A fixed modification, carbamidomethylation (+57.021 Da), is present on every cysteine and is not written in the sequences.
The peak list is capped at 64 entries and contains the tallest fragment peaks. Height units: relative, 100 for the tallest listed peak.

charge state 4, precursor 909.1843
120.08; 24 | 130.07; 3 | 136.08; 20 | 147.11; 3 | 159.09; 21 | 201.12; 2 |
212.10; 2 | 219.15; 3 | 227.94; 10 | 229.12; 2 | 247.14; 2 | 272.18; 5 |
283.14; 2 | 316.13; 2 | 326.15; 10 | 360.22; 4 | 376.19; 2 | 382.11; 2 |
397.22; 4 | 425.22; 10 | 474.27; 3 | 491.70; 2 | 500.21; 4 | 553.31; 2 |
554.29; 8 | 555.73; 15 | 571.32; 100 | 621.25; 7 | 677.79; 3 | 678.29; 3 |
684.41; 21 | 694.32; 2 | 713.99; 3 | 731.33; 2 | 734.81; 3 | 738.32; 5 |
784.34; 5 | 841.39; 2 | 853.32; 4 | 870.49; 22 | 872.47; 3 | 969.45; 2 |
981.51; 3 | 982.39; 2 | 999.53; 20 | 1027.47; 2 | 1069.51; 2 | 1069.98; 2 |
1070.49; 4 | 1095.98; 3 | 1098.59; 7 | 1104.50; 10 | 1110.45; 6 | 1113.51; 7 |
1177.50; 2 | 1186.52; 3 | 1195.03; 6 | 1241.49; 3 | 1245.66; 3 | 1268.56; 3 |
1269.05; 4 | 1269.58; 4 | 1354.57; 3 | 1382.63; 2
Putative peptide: M[+15.9949]SM[+15.9949]KEVDEQMLNVQNKNSSYFVEWIPNNVK
Confidence: confident, 99%
Modified residues: oxidation on M1 and oxidation on M3
Monoisotopic mass: 3632.6949 Da
Explained intensity: 86%
Bond coverage: 20 of 29
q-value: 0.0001
Identified fragments:
147.11: y1+
360.22: y3+
474.27: y4+
571.32: y5+
684.41: y6+
870.49: y7+
999.53: y8+
1098.59: y9+
1245.66: y10+
382.11: b3+
738.32: b6+
982.39: b8+
491.70: b8++
1110.45: b9+
555.73: b9++
1241.49: b10+
621.25: b10++
1354.57: b11+
677.79: b11++
734.81: b12++
784.34: b13++
969.45: b16++
1069.98: b18++
1113.51: b19++
1195.03: b20++
1268.56: b21++
1382.63: b23++
554.29: y5-NH3+
981.51: y8-H2O+
1104.50: b19-H2O++
1186.52: b20-NH3++
201.12: EV-CO internal
212.10: PN internal
219.15: FV-CO internal
229.12: EV internal
247.14: FV internal
316.13: EW internal
326.15: PNN internal
376.19: FVE internal
425.22: PNNV internal
120.08: imm F
136.08: imm Y
159.09: imm W
678.29: b11++ iso1
1070.49: b18++ iso1

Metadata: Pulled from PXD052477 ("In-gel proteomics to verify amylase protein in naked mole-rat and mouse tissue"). Species listed for the study: Mus musculus and Heterocephalus glaber. The sample: extract: in-gel tryptic digest. Protease for the digest: trypsin. Data were collected with HCD fragmentation on Orbitrap Exploris 480.